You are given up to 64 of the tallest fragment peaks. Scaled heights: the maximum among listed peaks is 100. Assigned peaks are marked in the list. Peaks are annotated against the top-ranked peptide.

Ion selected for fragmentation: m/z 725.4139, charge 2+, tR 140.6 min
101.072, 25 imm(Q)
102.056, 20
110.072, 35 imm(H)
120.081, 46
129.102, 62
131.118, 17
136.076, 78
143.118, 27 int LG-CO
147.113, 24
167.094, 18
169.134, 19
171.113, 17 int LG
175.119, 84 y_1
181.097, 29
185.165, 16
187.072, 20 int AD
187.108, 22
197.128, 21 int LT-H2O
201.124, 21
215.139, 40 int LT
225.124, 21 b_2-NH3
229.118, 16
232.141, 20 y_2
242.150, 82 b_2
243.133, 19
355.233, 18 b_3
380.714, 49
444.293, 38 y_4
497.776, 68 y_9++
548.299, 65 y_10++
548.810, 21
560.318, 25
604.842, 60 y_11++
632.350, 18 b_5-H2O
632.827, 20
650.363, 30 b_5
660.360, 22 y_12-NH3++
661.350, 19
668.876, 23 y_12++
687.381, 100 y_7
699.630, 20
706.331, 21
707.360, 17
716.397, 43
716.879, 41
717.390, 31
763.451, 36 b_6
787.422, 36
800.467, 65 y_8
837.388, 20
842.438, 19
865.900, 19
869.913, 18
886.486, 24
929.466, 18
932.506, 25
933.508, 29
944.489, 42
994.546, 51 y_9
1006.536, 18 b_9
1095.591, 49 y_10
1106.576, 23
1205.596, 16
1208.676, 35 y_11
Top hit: IQLTH[Carbamidomethyl]LGADVIGR
Confidence: 90%
Calculated mass: 1448.8100 Da | Matched intensity: 52% | Bond coverage: 9 of 12 | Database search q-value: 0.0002

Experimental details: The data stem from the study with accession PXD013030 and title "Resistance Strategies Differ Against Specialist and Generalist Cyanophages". Recorded for this sample: organism: Synechococcus; treatment: cyanophage infection. The proteins underwent trypsin digestion. Acquisition details: instrument Q Exactive, fragmentation HCD.